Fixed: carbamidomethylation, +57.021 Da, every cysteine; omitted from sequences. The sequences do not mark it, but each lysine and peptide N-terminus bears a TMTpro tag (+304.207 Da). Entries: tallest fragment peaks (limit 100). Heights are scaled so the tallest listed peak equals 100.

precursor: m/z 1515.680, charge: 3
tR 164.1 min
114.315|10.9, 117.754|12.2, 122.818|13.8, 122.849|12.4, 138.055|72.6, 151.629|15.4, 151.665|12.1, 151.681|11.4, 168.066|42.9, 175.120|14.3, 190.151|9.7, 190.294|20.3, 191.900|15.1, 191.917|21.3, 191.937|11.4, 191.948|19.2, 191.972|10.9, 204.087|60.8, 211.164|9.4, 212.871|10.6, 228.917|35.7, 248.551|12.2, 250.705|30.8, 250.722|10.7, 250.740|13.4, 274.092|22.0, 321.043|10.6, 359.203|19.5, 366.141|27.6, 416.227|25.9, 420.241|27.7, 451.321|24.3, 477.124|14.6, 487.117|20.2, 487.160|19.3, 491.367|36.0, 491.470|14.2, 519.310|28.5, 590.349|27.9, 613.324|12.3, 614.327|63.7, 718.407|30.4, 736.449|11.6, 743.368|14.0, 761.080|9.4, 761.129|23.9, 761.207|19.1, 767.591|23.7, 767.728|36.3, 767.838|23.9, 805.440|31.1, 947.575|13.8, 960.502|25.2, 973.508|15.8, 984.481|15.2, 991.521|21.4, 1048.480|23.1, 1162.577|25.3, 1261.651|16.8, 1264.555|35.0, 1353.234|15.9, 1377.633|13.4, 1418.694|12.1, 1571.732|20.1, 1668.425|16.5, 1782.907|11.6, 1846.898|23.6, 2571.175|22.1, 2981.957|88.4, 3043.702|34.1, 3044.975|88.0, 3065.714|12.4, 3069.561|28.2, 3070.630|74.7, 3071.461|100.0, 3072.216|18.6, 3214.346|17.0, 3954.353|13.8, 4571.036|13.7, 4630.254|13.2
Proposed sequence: DVAGASWGNVS[Phospho]GEEEEEEDGPAVLVEQLTDSAM[Oxidation]EPTGPSR
Reliability: strong
Mods: phosphorylation on S11 and oxidation on M33
Monoisotopic mass: 4544.0023 Da
Intensity explained: 24%
Bond coverage: 17 of 39
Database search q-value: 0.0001
Species: Mus musculus
Measured neutral mass: 4544.018 Da
Interpreted peaks: 614.327 y6, 1264.555 y12, 805.440 b6, 718.407 b5, 519.310 b2, 590.349 b3, 420.241 b1, 416.227 y4, 1162.577 b9, 1846.898 y17, 1048.480 y10, 991.521 b7, 359.203 y3, 1261.651 b10, 973.508 b7-18, 984.481 y10-64, 175.120 y1, 743.368 y7, 1377.633 y13

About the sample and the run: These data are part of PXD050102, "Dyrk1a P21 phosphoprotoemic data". The sample was taken from Mus musculus. Experimental condition: material: whole brain; time: postnatal day 21; extract: phosphopeptide immunoaffinity enrichment. Digestion enzyme: trypsin. Fragmentation was carried out by HCD, with Orbitrap Fusion as the instrument.